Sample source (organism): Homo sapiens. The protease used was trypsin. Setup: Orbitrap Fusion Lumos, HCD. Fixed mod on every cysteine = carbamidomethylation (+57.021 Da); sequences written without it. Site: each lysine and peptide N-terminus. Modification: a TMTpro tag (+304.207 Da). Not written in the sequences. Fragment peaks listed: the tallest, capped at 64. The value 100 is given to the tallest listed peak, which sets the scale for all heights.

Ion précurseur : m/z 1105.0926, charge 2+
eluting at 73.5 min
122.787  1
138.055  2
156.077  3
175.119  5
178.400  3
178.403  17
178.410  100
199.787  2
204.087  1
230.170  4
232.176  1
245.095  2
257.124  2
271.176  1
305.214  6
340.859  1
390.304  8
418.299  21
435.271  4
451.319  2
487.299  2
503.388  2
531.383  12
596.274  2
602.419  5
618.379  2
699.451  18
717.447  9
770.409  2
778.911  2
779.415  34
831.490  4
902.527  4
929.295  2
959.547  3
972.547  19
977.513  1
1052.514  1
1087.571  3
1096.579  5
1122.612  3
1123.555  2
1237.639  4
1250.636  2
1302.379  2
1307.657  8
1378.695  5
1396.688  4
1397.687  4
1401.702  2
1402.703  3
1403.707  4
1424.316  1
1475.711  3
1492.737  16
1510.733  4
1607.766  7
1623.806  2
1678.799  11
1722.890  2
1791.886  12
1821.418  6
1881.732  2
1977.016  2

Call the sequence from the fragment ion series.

The precursor ion (m/z 1105.0926, charge 2+) has a neutral mass of 2208.171 Da.

y series, C-terminal residue first, counted from water plus a proton (19.018):
y1 175.119: +156.101 = R
y? 487.299: +312.180 = a gap that this step does not resolve
y? 699.451: +212.152 = a gap that may be L/I + V (this step gives no order)
y? 972.547: +273.096 = a gap that may be C(+57.02) + L/I, or S + W (this step gives no order)
y? 1087.571: +115.024 = D
y? 1250.636: +163.065 = Y
y? 1307.657: +57.021 = G
y? 1378.695: +71.038 = A
y? 1492.737: +114.042 = N
y? 1607.766: +115.029 = D
y? 1678.799: +71.033 = A
y? 1791.886: +113.087 = L/I
From the last y ion to the whole peptide (MH+): 417.29 = L/I with the terminal +304.21

Take a proton (1.007) as the start and read the b series from the N-terminus:
b1 418.299: +417.292 = L/I with the terminal +304.21
b2 531.383: +113.084 = L/I
b3 602.419: +71.036 = A
b4 717.447: +115.028 = D
b5 831.490: +114.043 = N
b6 902.527: +71.037 = A
b7 959.547: +57.020 = G
b8 1122.612: +163.065 = Y
b9 1237.639: +115.027 = D
b? 1510.733: +273.094 = a gap that may be S + W (this step gives no order)
b? 1623.806: +113.073 = L/I
b? 1722.890: +99.084 = V

These singly charged ions give only part of the sequence: LLADNAGYD[273.094 Da]LV[312.180 Da]R. Leu and Ile weigh the same, so both are written L.

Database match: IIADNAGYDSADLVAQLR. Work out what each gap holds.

SAD weighs 273.096, for the gap of 273.094.
AQL weighs 312.180, for the gap of 312.180.
The whole peptide comes to 2208.171 Da, against 2208.171 measured.

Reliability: confident
What each peak is: 175.119: y1, 271.176: y2-NH3, 305.214: whole tag, 390.304: a1, 418.299: b1, 487.299: y4, 503.388: a2, 531.383: b2, 602.419: b3, 699.451: y6, 717.447: b4, 831.490: b5, 902.527: b6, 959.547: b7, 972.547: y9, 1087.571: y10, 1096.579: prec-NH3(2+), 1122.612: b8, 1237.639: b9, 1250.636: y11, 1307.657: y12, 1378.695: y13, 1475.711: y14-NH3, 1492.737: y14, 1510.733: b12, 1607.766: y15, 1623.806: b13, 1678.799: y16, 1722.890: b14, 1791.886: y17